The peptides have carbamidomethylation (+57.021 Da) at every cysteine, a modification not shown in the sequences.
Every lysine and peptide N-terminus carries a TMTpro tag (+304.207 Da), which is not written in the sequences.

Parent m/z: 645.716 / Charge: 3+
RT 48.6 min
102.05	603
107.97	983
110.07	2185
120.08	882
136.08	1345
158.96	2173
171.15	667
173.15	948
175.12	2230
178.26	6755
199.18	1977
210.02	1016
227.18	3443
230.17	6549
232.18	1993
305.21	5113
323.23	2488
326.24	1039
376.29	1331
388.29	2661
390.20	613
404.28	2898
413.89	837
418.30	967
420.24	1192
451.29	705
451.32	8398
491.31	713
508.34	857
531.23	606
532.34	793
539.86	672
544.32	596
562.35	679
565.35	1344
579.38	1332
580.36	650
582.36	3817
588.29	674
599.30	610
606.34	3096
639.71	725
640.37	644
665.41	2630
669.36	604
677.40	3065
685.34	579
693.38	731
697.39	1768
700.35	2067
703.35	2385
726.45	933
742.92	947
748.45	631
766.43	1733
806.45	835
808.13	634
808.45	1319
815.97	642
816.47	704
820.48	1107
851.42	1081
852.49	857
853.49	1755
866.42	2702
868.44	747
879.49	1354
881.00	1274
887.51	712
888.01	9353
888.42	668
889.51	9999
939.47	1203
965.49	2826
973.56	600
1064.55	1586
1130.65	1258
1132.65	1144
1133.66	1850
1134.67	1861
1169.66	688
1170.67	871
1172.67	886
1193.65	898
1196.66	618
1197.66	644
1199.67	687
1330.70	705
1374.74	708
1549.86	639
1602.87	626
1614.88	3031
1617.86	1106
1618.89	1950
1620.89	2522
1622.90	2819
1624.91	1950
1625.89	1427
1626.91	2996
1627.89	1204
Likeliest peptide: VSDSIKDMK
Confidence: very strong
Modifications: only the fixed ones
Molecular formula: C66[13C]21H150N14[15N]6O25S
Theoretical neutral mass: 1934.1328 Da
Explained intensity: 23%
Bonds covered: 8 of 8
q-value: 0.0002
Protein: Cordon-bleu protein-like 1 (Cobll1, Q3UMF0)
Location: 583-591
Precursor neutral mass: 1934.126 Da
What each peak is: y1 = 451.32, cleaved tag = 305.21, y2 = 582.36, b3 = 606.34, b7^2 = 677.40, b1 = 404.28, y6^2 = 665.41, y3 = 697.39, y8^2 = 766.43, y4^2 = 565.35, a1 = 376.29, b8^2 = 742.92, b5 = 806.45, b4 = 693.38, precursor-H2O^3 = 639.71, b2 = 491.31

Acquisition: The material is from Mus musculus. The proteins were cleaved with trypsin. Spectra from Orbitrap Fusion Lumos, fragmentation method HCD.